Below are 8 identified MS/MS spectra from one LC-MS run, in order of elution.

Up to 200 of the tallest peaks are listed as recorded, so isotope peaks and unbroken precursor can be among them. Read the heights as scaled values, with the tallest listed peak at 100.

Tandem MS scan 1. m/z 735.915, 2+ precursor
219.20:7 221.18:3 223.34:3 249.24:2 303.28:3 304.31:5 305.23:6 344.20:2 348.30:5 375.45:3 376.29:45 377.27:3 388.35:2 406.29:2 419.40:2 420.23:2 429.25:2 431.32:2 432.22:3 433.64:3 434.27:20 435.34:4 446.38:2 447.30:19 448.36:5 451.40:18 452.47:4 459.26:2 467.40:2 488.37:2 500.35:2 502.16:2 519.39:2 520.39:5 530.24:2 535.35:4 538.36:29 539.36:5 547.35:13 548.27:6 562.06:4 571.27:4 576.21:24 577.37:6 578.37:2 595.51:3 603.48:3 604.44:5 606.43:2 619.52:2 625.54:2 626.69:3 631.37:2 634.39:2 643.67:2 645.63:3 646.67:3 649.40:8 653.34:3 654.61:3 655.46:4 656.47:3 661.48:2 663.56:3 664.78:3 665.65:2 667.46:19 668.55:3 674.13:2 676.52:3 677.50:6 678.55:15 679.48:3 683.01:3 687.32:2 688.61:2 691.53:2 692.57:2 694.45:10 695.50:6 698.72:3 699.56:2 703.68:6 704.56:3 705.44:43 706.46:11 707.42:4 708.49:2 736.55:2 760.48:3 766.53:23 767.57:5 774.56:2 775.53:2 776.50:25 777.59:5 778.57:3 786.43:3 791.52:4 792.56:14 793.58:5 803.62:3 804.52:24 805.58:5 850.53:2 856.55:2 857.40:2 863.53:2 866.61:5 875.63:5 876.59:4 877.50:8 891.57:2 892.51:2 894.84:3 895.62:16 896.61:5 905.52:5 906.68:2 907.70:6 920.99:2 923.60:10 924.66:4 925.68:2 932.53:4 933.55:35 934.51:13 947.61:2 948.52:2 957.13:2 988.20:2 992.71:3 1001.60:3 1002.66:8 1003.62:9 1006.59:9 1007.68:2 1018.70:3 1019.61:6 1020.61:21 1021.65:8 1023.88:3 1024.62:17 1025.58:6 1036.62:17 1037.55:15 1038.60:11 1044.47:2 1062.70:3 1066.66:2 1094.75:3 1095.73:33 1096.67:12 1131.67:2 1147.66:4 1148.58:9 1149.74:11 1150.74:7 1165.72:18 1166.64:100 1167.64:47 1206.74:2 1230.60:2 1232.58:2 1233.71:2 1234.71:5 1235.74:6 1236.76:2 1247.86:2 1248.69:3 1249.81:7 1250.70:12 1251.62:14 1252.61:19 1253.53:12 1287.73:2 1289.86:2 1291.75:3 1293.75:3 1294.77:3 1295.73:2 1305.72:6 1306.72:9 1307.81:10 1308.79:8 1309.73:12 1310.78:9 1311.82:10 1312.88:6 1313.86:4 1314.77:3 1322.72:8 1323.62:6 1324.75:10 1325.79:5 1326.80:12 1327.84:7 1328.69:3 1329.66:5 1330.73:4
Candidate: [+304.2054]-AAEEVESK[+304.2054], 99%
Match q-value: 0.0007
Peak identities: a1 (348.30) | b1 (376.29) | b1 iso1 (377.27) | a2 (419.40) | y1-NH3 (434.27) | y1-NH3 iso1 (435.34) | b2 (447.30) | y1 (451.40) | y1 iso1 (452.47) | y2-H2O (520.39) | y2 (538.36) | y2 iso1 (539.36) | y3-H2O (649.40) | y3 (667.46) | y3 iso1 (668.55) | b4 (705.44) | b4 iso1 (706.46) | y4 (766.53) | y4 iso1 (767.57) | a5 (776.50) | b5 (804.52) | b5 iso1 (805.58) | y5 (895.62) | y5 iso1 (896.61) | b6 (933.55) | b6 iso1 (934.51) | b7-H2O (1002.66) | y6-H2O (1006.59) | b7 (1020.61) | b7 iso1 (1021.65) | y6 (1024.62) | y6 iso1 (1025.58) | y7 (1095.73) | y7 iso1 (1096.67)

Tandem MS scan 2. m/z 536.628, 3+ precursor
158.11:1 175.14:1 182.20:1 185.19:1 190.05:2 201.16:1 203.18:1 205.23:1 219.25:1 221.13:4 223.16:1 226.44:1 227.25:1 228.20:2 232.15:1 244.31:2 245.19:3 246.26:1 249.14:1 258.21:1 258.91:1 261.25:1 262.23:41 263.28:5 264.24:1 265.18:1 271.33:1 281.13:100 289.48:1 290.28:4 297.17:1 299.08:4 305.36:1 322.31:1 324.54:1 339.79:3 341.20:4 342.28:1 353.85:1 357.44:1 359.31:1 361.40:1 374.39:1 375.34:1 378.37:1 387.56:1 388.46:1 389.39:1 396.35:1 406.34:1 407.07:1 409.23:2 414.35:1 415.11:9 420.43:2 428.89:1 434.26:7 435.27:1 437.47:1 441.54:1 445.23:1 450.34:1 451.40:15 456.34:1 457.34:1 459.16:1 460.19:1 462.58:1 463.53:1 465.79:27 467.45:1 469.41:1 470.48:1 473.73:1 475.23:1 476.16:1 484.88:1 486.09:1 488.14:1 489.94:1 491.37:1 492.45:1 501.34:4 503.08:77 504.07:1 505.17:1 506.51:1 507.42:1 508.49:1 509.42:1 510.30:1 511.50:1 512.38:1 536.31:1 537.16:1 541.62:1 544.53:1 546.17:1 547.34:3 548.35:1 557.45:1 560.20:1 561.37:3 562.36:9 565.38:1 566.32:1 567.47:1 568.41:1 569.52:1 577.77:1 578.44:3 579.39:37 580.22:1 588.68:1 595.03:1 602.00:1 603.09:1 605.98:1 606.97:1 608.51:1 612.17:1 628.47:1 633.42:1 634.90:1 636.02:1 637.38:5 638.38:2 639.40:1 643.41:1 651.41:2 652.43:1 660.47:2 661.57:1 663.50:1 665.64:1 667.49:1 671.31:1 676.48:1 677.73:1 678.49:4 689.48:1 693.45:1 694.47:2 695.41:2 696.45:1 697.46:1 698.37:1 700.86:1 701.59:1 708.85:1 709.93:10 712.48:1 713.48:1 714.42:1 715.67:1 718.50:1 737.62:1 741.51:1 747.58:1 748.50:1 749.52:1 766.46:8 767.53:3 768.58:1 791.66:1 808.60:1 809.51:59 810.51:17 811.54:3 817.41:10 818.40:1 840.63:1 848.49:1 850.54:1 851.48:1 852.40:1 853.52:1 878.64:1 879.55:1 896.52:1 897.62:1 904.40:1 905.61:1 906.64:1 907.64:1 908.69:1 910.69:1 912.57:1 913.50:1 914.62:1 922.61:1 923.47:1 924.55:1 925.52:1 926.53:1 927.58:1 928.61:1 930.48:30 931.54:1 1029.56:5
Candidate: [+42.0106]-M[+15.9949]VDREQLVQK[+304.2054], 99%
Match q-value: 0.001
Peak identities: b4^2 (281.13) | y2^2 (290.28) | y3^2 (339.79) | y1 (451.40) | b7^2 (465.79) | y2-H2O (561.37) | y2-NH3 (562.36) | y2 (579.39) | y2 iso1 (580.22) | y3 (678.49) | y9^2 (709.93) | b6 (817.41) | b6 iso1 (818.40) | b7 (930.48) | b7 iso1 (931.54) | b8 (1029.56)

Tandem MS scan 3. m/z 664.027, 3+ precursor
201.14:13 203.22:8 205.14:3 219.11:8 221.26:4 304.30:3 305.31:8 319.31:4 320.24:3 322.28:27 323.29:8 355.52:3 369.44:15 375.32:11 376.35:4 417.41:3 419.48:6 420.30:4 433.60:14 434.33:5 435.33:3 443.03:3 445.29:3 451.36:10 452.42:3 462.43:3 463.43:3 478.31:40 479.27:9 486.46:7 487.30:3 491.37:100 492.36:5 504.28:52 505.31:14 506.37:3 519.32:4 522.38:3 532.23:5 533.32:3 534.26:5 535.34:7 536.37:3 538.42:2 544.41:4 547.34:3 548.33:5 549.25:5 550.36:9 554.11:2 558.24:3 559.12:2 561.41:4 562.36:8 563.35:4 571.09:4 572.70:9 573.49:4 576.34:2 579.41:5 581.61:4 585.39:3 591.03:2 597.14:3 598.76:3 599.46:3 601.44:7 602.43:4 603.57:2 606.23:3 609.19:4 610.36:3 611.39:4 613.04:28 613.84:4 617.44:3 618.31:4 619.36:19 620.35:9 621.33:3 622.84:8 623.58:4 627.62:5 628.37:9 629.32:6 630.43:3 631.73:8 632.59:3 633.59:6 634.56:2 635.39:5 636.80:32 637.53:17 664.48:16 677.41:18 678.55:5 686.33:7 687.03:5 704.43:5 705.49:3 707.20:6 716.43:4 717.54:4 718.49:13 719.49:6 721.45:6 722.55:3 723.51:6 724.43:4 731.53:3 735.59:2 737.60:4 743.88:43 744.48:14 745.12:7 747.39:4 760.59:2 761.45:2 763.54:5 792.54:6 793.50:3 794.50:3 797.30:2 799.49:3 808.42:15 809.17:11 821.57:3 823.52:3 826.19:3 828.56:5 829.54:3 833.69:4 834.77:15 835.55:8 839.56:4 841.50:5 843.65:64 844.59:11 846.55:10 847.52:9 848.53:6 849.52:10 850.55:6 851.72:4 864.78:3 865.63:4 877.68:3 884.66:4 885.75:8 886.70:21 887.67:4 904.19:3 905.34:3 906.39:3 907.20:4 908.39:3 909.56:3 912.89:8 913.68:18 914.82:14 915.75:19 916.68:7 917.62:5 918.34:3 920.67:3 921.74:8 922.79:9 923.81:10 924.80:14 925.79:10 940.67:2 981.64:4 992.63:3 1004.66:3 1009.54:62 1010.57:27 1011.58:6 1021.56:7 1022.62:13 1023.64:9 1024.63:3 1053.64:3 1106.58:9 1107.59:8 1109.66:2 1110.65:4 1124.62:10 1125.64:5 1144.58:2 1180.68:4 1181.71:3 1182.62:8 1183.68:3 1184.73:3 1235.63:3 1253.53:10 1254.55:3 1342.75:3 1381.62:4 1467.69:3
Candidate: [+304.2054]-K[+304.2054]EDYQVDELSR, 99%
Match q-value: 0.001
Peak identities: b1^2 (369.44) | y3 (375.32) | b3^2 (491.37) | y4 (504.28) | y5 (619.36) | y5 iso1 (620.35) | b5^2 (636.80) | b6-H2O^2 (677.41) | y6 (718.49) | y6 iso1 (719.49) | b1 (737.60) | b7^2 (743.88) | b8^2 (808.42) | y7 (846.55) | b2-NH3 (849.52) | b2-NH3 iso1 (850.55) | b3 (981.64) | y8 (1009.54) | y8 iso1 (1010.57) | y9 (1124.62) | y9 iso1 (1125.64) | b4 (1144.58) | y10 (1253.53) | y10 iso1 (1254.55)

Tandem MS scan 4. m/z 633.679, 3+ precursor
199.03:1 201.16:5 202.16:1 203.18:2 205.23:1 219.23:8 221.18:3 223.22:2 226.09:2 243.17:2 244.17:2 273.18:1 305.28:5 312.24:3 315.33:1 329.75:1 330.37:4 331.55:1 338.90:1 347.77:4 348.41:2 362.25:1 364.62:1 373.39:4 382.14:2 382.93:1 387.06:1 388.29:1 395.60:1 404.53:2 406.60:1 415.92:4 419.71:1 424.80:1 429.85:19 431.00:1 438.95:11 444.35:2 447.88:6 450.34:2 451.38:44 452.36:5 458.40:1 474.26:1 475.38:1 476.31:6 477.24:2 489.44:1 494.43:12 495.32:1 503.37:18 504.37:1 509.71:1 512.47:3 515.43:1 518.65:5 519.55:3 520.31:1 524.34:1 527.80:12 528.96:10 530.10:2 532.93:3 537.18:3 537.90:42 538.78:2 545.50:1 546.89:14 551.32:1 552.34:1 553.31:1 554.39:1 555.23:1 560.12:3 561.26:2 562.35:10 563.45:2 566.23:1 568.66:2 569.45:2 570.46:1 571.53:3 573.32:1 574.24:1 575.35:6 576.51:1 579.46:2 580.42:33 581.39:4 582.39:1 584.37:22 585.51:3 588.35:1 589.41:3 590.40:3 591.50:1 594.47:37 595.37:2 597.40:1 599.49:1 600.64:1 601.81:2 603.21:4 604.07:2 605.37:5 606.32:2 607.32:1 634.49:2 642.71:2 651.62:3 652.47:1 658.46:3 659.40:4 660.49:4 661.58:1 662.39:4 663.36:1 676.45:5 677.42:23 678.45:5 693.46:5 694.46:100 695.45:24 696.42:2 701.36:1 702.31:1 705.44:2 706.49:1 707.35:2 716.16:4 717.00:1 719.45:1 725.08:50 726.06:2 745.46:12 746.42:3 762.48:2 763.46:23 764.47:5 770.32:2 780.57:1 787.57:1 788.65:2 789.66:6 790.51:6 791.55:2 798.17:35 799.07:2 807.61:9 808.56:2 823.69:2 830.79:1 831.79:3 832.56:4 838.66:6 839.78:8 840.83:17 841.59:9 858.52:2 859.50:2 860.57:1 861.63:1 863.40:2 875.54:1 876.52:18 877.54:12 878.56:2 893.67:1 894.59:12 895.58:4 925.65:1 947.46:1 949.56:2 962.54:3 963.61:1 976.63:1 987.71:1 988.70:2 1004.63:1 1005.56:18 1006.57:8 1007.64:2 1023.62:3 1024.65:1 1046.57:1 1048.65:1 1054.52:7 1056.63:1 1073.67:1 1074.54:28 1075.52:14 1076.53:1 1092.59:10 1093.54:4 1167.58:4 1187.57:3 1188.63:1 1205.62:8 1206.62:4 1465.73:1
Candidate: [+304.2054]-GNEGTLESINEK[+304.2054], 99%
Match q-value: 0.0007
Peak identities: y3^2 (347.77) | b6-H2O^2 (429.85) | b6^2 (438.95) | y1 (451.38) | y1 iso1 (452.36) | b2 (476.31) | b2 iso1 (477.24) | b7-H2O^2 (494.43) | b7^2 or y6-H2O^2 (503.37) | y6^2 (512.47) | b8-H2O^2 (537.90) | b8^2 (546.89) | y2-H2O (562.35) | y2-H2O iso1 (563.45) | y2 (580.42) | y2 iso1 (581.39) | b9-H2O^2 (594.47) | b3 (605.37) | b3 iso1 (606.32) | b10^2 (660.49) | b4 (662.39) | b4 iso1 (663.36) | y3-H2O (676.45) | y3-NH3 (677.42) | y3-NH3 iso1 (678.45) | y3 (694.46) | y3 iso1 (695.45) | b11^2 (725.08) | b5-H2O (745.46) | b5 (763.46) | b5 iso1 (764.47) | y4 (807.61) | y4 iso1 (808.56) | b6 (876.52) | y5 (894.59) | y5 iso1 (895.58) | b7 (1005.56) | b7 iso1 (1006.57) | y6 (1023.62) | y6 iso1 (1024.65) | b8-H2O (1074.54) | b8-H2O iso1 (1075.52) | b8 (1092.59) | b8 iso1 (1093.54) | b9 (1205.62) | b9 iso1 (1206.62)

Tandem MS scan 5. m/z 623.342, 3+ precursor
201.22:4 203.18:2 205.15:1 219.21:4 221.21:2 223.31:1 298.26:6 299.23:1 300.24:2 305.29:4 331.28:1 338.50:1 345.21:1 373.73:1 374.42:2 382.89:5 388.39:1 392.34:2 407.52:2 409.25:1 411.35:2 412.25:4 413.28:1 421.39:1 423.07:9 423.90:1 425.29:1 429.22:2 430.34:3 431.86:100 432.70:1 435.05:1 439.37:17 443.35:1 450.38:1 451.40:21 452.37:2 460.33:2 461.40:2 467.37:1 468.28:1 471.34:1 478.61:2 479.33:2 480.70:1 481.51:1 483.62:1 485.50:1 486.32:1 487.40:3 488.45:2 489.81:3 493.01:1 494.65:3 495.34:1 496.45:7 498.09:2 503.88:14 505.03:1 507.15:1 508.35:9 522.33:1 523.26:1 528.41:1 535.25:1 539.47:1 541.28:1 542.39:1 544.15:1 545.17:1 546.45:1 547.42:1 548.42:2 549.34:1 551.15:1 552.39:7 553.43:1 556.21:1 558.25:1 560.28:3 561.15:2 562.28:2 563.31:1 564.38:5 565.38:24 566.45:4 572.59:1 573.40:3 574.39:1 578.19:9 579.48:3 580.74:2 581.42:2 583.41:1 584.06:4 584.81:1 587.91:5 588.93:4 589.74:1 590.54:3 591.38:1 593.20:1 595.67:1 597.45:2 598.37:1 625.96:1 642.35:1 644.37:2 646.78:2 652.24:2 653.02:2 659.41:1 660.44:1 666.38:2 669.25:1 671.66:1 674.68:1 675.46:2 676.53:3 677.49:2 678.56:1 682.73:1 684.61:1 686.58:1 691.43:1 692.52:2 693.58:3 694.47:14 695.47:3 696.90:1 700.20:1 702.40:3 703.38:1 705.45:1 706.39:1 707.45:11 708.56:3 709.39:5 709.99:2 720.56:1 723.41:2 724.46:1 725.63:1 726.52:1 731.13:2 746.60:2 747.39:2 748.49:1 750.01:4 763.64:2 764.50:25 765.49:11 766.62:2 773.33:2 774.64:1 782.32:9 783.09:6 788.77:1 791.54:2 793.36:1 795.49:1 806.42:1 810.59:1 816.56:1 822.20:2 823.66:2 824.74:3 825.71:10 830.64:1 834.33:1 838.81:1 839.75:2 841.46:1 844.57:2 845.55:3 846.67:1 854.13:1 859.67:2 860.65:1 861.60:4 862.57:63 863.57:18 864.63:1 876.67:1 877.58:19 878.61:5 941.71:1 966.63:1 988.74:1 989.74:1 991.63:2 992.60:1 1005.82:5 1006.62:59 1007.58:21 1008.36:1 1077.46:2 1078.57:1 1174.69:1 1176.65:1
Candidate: [+304.2054]-SSVEGLEPAENK[+304.2054], 99%
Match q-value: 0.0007
Peak identities: y5^2 (431.86) | b6^2 (439.37) | y1 (451.40) | y1 iso1 (452.37) | y6^2 (496.45) | b7^2 (503.88) | b8^2 (552.39) | y2 (565.38) | y2 iso1 (566.45) | b9^2 (587.91) | y3-H2O (676.53) | y3 (694.47) | b4 (707.45) | b4 iso1 (708.56) | b11^2 (709.39) | b5 (764.50) | y4 (765.49) | y4 iso1 (766.62) | y5-H2O (844.57) | y5-NH3 (845.55) | y5-NH3 iso1 (846.67) | y5 (862.57) | y5 iso1 (863.57) | b6 (877.58) | b6 iso1 (878.61) | y6 (991.63) | y6 iso1 (992.60) | b7 (1006.62) | b7 iso1 (1007.58)

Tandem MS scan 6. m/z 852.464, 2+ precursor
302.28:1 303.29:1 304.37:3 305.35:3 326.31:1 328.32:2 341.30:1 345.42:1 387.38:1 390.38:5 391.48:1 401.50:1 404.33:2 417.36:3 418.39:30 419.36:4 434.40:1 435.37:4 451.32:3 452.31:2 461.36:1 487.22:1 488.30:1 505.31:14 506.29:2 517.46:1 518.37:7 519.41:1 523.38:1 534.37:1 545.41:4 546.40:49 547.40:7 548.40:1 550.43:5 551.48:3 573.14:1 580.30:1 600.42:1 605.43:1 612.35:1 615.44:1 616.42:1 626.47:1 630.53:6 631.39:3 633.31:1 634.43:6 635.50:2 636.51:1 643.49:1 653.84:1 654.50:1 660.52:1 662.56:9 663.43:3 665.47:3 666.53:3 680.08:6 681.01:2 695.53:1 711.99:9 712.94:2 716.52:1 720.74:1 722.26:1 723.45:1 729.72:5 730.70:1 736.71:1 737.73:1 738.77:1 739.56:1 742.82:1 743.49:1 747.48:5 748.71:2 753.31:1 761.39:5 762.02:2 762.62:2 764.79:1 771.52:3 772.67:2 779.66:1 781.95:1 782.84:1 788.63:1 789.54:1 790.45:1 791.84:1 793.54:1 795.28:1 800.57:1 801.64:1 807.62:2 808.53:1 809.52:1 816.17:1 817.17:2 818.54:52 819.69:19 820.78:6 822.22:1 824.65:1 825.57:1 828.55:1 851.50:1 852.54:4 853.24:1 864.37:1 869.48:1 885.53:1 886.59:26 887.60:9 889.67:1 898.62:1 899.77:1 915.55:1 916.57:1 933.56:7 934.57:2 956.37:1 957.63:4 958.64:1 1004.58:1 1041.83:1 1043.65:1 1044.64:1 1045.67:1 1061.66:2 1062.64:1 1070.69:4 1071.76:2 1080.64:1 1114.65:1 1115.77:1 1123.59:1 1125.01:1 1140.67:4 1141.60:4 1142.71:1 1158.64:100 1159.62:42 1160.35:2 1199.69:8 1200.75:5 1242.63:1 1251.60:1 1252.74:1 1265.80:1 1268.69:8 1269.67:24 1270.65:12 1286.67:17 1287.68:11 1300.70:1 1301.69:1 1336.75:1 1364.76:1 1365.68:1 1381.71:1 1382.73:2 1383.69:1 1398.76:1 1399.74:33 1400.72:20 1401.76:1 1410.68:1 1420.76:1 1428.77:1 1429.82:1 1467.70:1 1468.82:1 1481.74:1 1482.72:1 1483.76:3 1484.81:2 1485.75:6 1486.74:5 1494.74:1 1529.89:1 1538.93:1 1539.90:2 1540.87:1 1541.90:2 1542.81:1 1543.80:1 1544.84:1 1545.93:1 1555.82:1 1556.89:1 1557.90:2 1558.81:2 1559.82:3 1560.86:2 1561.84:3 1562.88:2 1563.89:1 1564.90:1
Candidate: [+304.2054]-LQPQDALETQTR, 99%
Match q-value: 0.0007
Peak identities: a1 (390.38) | b1 (418.39) | b1 iso1 (419.36) | y4 (505.31) | y4 iso1 (506.29) | a2 (518.37) | b2 (546.40) | b2 iso1 (547.40) | y5 (634.43) | y5 iso1 (635.50) | y6 (747.48) | b4 (771.52) | b4 iso1 (772.67) | y7 (818.54) | y7 iso1 (819.69) | b5 (886.59) | b5 iso1 (887.60) | y8 (933.56) | y8 iso1 (934.57) | b6 (957.63) | b6 iso1 (958.64) | y9 (1061.66) | y9 iso1 (1062.64) | b7 (1070.69) | b7 iso1 (1071.76) | y10-H2O (1140.67) | y10 (1158.64) | y10 iso1 (1159.62) | b8 (1199.69) | b8 iso1 (1200.75) | y11-H2O (1268.69) | y11-NH3 (1269.67) | y11-NH3 iso1 (1270.65) | y11 (1286.67) | y11 iso1 (1287.68)

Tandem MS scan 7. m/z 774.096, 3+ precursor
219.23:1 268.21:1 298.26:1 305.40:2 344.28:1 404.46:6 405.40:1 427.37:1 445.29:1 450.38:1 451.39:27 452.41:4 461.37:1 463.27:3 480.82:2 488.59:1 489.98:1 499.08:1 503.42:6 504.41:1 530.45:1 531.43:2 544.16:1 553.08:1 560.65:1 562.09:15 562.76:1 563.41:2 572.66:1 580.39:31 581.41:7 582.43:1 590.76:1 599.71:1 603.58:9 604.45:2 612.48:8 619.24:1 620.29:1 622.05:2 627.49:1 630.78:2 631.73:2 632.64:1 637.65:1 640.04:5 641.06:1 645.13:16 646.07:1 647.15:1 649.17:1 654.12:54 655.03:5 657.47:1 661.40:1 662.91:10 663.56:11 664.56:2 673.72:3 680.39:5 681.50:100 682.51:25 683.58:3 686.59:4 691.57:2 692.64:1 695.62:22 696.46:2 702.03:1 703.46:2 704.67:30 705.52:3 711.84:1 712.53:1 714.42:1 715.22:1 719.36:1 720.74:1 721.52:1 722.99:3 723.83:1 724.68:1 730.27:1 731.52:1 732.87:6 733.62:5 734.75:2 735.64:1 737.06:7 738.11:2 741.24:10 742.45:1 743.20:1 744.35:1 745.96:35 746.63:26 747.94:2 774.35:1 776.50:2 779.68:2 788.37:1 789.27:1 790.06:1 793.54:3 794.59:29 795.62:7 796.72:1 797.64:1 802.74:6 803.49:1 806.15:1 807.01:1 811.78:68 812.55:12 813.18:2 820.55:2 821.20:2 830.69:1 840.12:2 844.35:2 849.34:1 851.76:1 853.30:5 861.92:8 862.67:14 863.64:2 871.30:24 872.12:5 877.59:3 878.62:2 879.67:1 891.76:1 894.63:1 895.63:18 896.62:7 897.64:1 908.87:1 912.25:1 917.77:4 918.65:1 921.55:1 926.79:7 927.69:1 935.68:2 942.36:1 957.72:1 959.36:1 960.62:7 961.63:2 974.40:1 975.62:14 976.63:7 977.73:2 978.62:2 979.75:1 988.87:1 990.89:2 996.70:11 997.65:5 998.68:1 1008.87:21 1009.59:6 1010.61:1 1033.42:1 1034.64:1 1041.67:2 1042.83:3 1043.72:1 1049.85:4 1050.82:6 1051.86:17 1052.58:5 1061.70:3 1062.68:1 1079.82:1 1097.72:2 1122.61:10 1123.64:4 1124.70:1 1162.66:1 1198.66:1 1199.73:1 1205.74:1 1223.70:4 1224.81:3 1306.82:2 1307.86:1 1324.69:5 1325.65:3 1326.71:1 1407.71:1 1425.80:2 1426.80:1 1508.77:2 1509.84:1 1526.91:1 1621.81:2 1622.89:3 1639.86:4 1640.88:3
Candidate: [+304.2054]-VVTEEIM[+15.9949]TTTTITEK[+304.2054], 99%
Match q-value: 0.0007
Peak identities: b1 (404.46) | b1 iso1 (405.40) | y1 (451.39) | y1 iso1 (452.41) | b2 (503.42) | b2 iso1 (504.41) | b7^2 (562.09) | y2-NH3 (563.41) | y2 (580.39) | y2 iso1 (581.41) | b8-H2O^2 (603.58) | b8^2 (612.48) | b9-H2O^2 (654.12) | b9^2 (662.91) | y3 (681.50) | y3 iso1 (682.51) | b10-H2O^2 (704.67) | b4 (733.62) | b4 iso1 (734.75) | y4 (794.59) | y4 iso1 (795.62) | b12-H2O^2 (811.78) | b12^2 (820.55) | b13^2 (871.30) | y5-H2O (877.59) | y5-H2O iso1 (878.62) | y5 (895.63) | y5 iso1 (896.62) | b14^2 (935.68) | b6 (975.62) | b6 iso1 (976.63) | y6 (996.70) | y6 iso1 (997.65) | b7 (1122.61) | b7 iso1 (1123.64) | b8 (1223.70) | b8 iso1 (1224.81) | b9 (1324.69) | b9 iso1 (1325.65) | b10 (1425.80) | b10 iso1 (1426.80) | b12 (1639.86) | b12 iso1 (1640.88)

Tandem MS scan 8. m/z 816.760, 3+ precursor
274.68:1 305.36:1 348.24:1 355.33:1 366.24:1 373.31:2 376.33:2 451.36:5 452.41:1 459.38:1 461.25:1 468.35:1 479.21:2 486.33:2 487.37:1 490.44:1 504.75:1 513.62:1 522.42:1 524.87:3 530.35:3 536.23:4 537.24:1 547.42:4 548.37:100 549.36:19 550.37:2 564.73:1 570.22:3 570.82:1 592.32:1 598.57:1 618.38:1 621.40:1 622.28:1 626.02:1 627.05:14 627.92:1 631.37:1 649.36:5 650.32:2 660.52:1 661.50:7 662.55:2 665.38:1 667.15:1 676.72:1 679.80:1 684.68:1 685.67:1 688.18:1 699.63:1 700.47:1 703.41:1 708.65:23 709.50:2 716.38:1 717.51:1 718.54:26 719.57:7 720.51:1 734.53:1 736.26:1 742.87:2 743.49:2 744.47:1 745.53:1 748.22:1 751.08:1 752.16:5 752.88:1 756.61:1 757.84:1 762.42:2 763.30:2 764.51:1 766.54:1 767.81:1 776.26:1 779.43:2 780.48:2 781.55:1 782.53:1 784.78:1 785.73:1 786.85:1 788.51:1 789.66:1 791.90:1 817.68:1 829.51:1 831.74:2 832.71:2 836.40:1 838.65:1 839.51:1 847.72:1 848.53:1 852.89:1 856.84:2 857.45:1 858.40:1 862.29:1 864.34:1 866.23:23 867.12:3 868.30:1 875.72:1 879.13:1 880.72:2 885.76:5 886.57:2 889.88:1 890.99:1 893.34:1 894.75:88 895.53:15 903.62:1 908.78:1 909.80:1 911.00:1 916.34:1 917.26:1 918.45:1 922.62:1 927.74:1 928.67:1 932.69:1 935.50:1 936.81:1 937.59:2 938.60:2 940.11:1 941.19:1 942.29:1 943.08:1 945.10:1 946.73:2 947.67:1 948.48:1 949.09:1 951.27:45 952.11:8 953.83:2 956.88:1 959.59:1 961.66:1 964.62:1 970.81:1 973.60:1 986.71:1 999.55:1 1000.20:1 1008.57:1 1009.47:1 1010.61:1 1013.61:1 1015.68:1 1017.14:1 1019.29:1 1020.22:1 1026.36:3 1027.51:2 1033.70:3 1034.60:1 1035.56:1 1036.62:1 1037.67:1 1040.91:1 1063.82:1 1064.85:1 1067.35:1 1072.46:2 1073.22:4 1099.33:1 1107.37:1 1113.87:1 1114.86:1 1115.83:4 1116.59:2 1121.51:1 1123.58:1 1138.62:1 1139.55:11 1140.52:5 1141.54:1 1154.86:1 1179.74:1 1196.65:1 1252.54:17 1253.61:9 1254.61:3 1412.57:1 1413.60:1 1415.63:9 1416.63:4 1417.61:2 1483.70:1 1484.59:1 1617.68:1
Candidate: [+304.2054]-AC[+57.0215]ENSC[+57.0215]ILYSDLGLPK[+304.2054], 99%
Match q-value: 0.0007
Peak identities: b1 (376.33) | y1 (451.36) | y1 iso1 (452.41) | y2-H2O (530.35) | b2 (536.23) | b2 iso1 (537.24) | y2 (548.37) | y2 iso1 (549.36) | b7^2 (570.22) | b8^2 (627.05) | y3 (661.50) | y3 iso1 (662.55) | b9^2 (708.65) | y4 (718.54) | y4 iso1 (719.57) | y5 (831.74) | b12^2 (866.23) | b13^2 (894.75) | y6 (946.73) | y6 iso1 (947.67) | b14^2 (951.27) | b6 (1026.36) | b6 iso1 (1027.51) | y7 (1033.70) | y7 iso1 (1034.60) | b7 (1139.55) | b7 iso1 (1140.52) | b8 (1252.54) | b8 iso1 (1253.61) | b9 (1415.63) | b9 iso1 (1416.63)

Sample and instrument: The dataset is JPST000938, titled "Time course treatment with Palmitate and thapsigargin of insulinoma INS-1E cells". Sample origin: Rattus rattus. Sample details: material: INS-1E insulinoma cells; strain: INS-1E. The digesting enzyme was trypsin. Mass spectrometer: LTQ Orbitrap Velos. Fragmentation method: CID. Fragment m/z values are accurate only to about 0.5.